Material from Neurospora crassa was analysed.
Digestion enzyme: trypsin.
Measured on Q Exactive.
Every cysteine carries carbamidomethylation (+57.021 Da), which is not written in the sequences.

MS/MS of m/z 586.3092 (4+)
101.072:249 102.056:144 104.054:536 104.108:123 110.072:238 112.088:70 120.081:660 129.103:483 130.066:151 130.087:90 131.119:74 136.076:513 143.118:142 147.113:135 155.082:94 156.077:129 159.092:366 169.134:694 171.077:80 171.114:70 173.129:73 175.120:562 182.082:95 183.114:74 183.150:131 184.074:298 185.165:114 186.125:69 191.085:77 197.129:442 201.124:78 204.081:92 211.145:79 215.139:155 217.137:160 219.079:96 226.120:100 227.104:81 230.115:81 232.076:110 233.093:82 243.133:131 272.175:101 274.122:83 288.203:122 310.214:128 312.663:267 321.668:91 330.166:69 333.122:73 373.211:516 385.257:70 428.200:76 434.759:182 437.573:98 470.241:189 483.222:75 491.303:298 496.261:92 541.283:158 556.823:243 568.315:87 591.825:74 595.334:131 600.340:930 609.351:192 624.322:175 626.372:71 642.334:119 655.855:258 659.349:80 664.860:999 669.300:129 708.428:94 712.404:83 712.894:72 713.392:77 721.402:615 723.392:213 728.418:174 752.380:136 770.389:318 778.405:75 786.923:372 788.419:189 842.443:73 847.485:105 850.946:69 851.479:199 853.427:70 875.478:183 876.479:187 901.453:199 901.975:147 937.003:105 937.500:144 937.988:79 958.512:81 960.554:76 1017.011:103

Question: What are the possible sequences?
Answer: PVICATQMLESMIKNPRPTR
Est. probability: 0.99

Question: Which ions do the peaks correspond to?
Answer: 101.072 = imm. Q, 102.056 = imm. E, 104.054 = imm. M, 112.088 = imm. R-NH3, 169.134 = a(2), 175.120 = y(1), 191.085 = internal-SM-CO, 197.129 = b(2), 204.081 = internal-CA-CO, 215.139 = internal-LE-CO, 219.079 = internal-SM, 230.115 = internal-TQ, 232.076 = internal-CA, 243.133 = internal-LE, 274.122 = internal-IC, 310.214 = b(3), 330.166 = internal-LES, 333.122 = internal-CAT, 434.759 = y(7)++, 470.241 = b(4), 491.303 = y(8)++, 541.283 = b(5), 556.823 = y(9)++, 591.825 = y(10)-NH3++, 600.340 = y(10)++, 609.351 = y(5)-NH3, 624.322 = b(6)-H2O, 626.372 = y(5), 642.334 = b(6), 655.855 = y(11)-H2O++, 664.860 = y(11)++, 712.404 = y(12)-H2O++, 712.894 = y(12)-NH3++, 713.392 = y(12)-NH3++ iso1, 721.402 = y(12)++, 723.392 = y(6)-NH3, 752.380 = b(7)-H2O, 770.389 = b(7), 778.405 = y(13)-NH3++, 786.923 = y(13)++, 842.443 = y(14)-NH3++, 850.946 = y(14)++, 851.479 = y(7)-NH3, 937.003 = y(16)++, 937.500 = y(16)++ iso1, 1017.011 = y(17)++

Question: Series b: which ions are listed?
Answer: b2, b3, b4, b5, b6 and b7.

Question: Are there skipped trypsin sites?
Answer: Missed cleavages: 1; C-terminal to K14.